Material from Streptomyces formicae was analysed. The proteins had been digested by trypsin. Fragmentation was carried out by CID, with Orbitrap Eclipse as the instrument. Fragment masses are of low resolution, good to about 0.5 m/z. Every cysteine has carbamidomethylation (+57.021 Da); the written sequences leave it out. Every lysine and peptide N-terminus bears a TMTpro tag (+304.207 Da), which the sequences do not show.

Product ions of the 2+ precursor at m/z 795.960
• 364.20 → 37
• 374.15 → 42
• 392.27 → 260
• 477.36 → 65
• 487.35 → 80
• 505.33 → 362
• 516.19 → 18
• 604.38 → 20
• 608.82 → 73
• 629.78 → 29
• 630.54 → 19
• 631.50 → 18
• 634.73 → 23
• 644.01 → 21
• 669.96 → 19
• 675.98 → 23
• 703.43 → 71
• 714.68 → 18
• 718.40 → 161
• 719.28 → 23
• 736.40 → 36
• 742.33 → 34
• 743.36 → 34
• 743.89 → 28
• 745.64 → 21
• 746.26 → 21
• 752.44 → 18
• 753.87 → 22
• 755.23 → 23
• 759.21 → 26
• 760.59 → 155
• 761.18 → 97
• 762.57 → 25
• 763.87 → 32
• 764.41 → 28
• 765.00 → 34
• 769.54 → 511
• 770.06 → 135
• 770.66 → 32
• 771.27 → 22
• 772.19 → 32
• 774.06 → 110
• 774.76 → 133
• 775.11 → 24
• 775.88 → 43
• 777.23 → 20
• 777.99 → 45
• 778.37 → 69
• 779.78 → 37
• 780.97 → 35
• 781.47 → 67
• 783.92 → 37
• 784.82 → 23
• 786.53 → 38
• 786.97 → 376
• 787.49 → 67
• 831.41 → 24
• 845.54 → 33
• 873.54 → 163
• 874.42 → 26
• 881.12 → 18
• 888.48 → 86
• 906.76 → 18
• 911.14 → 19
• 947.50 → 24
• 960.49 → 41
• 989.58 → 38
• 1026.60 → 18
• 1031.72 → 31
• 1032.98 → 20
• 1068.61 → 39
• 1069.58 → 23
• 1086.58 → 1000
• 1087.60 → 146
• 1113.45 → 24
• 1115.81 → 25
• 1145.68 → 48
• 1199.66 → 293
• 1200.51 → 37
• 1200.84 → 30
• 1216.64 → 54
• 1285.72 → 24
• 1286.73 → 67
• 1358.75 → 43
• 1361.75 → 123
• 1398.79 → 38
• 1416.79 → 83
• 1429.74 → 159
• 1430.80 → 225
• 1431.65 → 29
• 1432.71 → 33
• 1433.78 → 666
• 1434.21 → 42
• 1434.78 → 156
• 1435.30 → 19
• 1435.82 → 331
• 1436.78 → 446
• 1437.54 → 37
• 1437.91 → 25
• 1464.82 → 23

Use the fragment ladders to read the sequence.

The 2+ precursor at m/z 795.960 corresponds to a neutral mass of 1589.905 Da.

Here is the y series, read from the C-terminus and starting from water plus a proton (19.018):
y(n) 718.40: +699.38 = a gap that this step does not resolve
y(n) 831.41: +113.01 = L/I
y(n) 888.48: +57.07 = G
y(n) 989.58: +101.10 = T
y(n) 1086.58: +97.00 = P
y(n) 1199.66: +113.08 = L/I
Last y -> MH+ (whole peptide): 391.25 = S with the terminal +304.21

Stepping through the b ions from the N-terminus, beginning from a proton (1.007):
b1 392.27: +391.26 = S with the terminal +304.21
b2 505.33: +113.06 = L/I
b4 703.43: +198.10 = possibly P + T, or V + V
b5 760.59: +57.16 = G
b6 873.54: +112.95 = L/I
b7 960.49: +86.95 = S
b8 1031.72: +71.23 = A
b9 1145.68: +113.96 = N
b10 1216.64: +70.96 = A
b12 1416.79: +200.15 = possibly A + E, or L/I + S, or T + V
The gap from the last b ion to the whole peptide (MH+, less water) is 156.11, which corresponds to R

Partial sequence: SLPTGLSANA{200.15}R. Mass does not tell L from I, so L stands for either.

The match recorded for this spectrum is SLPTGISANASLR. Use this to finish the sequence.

- SL: calculated 200.116, observed 200.15
Peptide mass: 1589.906 Da (calculated).

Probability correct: 99%
Annotated peaks: a1 364.20, b1 392.27, a2 477.36, b2-H2O 487.35, b2 505.33, b4 703.43, y7 718.40, y7 iso1 719.28, b5 760.59, p-H2O^2+ 786.97, y8 831.41, a6 845.54, b6 873.54, b6 iso1 874.42, y9 888.48, b7 960.49, y10 989.58, b8 1031.72, y11-H2O 1068.61, y11 1086.58, y11 iso1 1087.60, b9 1145.68, y12 1199.66, y12 iso1 1200.51, b10 1216.64, b11-H2O 1285.72, b11-NH3 1286.73, b12-H2O 1398.79, b12 1416.79